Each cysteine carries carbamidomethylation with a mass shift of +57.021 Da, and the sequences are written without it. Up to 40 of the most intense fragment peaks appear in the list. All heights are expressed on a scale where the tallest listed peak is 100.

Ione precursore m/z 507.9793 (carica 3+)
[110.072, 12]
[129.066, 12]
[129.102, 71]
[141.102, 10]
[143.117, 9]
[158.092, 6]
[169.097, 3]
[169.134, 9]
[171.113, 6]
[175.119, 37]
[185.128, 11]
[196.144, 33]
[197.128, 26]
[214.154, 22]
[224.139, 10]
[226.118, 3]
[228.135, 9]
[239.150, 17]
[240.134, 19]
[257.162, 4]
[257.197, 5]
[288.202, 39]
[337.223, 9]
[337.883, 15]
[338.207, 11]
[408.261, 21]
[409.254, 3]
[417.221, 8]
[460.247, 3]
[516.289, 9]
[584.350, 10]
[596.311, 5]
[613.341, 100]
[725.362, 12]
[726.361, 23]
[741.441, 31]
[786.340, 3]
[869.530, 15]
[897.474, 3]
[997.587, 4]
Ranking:
1. QLLAVQKKPVNQR, 99%
PTMs: none | Molecular formula: C67H120N22O18 | Mass error: +0.6 ppm | Bonds covered: 8 of 12 | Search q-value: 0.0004
Explained peaks:
143.117 → internal AV-CO
158.092 → y1-NH3
169.134 → internal PV-CO
171.113 → internal AV
175.119 → y1
185.128 → internal LA
197.128 → internal PV
214.154 → a2
224.139 → b2-H2O
228.135 → internal VQ
257.162 → internal QK
257.197 → internal KK
337.223 → b3-H2O
338.207 → b3-NH3
408.261 → b4-H2O
417.221 → y3
516.289 → y4
584.350 → y10(2+)
596.311 → y5-NH3
613.341 → y5
741.441 → y6
869.530 → y7
997.587 → y8

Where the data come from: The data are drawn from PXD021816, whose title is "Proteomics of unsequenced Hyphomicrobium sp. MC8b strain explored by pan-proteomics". In terms of species, the sample is from Hyphomicrobium sp. MC8b. Experimental condition: strain: MC8b; material: cells; medium: mineral minimal medium; time: exponential phase; genome: PRJEB40967. Digestion protease: trypsin. Instrument for these spectra: Q Exactive HF.